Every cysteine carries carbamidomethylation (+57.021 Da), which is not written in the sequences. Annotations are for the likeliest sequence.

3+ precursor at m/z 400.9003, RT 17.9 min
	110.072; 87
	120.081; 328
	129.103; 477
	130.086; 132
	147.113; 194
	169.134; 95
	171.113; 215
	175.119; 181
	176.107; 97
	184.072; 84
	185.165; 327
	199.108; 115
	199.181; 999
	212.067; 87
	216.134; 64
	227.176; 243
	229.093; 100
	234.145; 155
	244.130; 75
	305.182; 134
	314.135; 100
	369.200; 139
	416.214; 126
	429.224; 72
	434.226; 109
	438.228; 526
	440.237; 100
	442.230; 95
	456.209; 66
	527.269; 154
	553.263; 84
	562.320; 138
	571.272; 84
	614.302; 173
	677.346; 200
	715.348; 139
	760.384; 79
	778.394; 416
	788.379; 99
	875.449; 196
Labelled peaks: y(1) at 147.11; y(2) at 234.15; y(3) at 305.18; y(4) at 434.23; y(5) at 562.32; y(6) at 677.35; y(7) at 778.39; y(8) at 875.45; y(8)^2 at 438.23; b(2) at 227.18; y(1)-18 at 129.10; y(1)-17 at 130.09; y(2)-18 at 216.13; y(4)-18 at 416.21; y(7)-18 at 760.38; y(8)-18^2 at 429.22; a(2) at 199.18; int PT-28 at 171.11; int PT at 199.11; int DK at 244.13; int PTD at 314.14; int PTDK at 442.23; int PTDKE at 571.27
Call: LIVPTDKEASK
Chance of being right: 99%
Mods: none
Chemical formula: C53H93N13O18
Theoretical neutral mass: 1199.6762 Da
Precursor error: +2.4 ppm
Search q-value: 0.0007
Observed mass: 1199.679 Da
Residues whose order the peaks leave open: none

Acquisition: The digestion used trypsin. Source instrument: Q Exactive.